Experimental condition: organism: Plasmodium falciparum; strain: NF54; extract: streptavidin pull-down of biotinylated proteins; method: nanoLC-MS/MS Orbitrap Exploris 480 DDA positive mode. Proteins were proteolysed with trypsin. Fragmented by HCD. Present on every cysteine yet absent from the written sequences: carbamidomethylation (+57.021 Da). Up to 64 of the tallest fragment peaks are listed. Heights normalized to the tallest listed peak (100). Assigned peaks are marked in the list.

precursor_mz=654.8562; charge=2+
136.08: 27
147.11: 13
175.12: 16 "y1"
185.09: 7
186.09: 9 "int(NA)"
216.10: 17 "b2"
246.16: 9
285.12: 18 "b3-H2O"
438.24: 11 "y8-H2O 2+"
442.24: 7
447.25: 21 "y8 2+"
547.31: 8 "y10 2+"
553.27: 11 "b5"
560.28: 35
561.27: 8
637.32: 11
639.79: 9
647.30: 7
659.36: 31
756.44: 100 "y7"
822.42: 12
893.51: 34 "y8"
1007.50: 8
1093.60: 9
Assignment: NTSIHPVINASR
Posterior probability: 90%
Modifications: none
Formula: C55H93N19O18
Calculated mass: 1307.6946 Da
Precursor error: +2.5 ppm
Explained intensity: 56%
Backbone bonds with an ion: 4 of 11
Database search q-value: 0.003
Neutral mass: 1307.698 Da